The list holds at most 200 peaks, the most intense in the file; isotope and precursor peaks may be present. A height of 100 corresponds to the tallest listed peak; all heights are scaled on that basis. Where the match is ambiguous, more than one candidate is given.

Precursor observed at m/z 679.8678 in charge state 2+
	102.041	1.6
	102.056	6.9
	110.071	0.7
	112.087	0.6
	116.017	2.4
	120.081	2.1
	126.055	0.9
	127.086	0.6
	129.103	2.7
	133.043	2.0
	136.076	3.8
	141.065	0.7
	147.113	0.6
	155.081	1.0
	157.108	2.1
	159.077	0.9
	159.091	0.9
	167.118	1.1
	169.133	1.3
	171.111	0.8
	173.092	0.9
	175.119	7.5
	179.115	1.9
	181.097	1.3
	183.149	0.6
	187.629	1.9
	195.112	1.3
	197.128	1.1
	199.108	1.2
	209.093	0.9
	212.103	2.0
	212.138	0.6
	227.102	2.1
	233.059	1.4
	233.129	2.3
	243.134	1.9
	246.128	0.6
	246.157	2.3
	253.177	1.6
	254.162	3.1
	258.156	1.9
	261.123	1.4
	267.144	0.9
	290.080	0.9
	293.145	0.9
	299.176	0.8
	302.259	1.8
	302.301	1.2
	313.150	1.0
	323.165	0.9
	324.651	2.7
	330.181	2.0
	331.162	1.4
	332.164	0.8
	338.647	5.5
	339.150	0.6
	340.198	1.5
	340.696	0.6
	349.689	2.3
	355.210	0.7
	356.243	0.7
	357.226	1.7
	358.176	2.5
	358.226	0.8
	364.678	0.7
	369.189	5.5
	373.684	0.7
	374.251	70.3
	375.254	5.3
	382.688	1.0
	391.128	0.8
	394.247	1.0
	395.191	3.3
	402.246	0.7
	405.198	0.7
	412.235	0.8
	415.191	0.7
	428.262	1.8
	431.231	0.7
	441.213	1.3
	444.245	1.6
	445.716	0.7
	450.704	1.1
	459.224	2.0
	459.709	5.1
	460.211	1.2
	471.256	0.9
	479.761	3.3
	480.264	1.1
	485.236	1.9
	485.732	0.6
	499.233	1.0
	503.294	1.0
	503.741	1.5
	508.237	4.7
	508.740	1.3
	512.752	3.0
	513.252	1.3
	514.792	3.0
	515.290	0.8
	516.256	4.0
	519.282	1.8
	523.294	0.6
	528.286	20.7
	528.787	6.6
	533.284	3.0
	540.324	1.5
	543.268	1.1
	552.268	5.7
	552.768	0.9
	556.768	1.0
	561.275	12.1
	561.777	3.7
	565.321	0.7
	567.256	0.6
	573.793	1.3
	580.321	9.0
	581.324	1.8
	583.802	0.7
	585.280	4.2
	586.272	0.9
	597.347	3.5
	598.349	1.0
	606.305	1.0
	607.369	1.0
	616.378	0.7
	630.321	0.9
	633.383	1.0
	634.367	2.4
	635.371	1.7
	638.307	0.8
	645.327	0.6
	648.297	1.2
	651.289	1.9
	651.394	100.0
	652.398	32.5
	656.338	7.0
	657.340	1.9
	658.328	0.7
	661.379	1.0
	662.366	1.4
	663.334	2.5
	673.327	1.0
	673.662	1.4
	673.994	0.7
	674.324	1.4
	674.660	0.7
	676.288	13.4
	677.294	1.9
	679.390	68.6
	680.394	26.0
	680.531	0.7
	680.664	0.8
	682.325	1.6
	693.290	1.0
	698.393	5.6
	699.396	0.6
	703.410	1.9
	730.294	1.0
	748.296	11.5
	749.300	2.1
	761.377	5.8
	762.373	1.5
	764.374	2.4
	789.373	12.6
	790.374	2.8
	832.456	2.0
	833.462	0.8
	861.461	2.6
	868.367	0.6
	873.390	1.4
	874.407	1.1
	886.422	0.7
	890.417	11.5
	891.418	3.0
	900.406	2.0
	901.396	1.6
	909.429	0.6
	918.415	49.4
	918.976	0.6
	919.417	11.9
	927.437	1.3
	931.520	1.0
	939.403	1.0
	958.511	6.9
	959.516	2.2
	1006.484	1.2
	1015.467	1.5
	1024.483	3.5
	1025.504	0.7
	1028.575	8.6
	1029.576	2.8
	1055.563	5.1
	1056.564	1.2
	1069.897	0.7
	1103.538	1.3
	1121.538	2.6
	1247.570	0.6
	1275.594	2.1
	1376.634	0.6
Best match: GTATPVESLTIGGR
Probability correct: 0.90
Modified residues: none; Calculated monoisotopic mass: 1357.7201 Da; Matched intensity: 6%; Backbone bonds with an ion: 9 of 13; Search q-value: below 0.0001; Protein: WSC domain-containing protein (Esi_0174_0067, D8LGP4); Residues: 439-452; Stretches of unproven order: G1-T2, A3-T4, I11-G13
Fragment annotation:
175.119: y1
402.246: y4
503.294: y5
616.378: y6
703.410: y7
832.456: y8
931.520: y9
1028.575: y10
514.792: y10++
159.077: b2
331.162: b4
157.108: y1-H2O
141.065: b2-H2O
212.103: b3-H2O
313.150: b4-H2O
102.056: imm. E
112.087: imm. R-NH3
515.290: y10++ M+1
833.462: y8 M+1
1029.576: y10 M+1

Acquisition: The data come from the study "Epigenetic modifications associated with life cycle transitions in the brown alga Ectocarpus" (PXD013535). Taxon: Ectocarpus siliculosus. Protein digestion was performed with trypsin. Spectra from Q Exactive HF-X, fragmentation method HCD.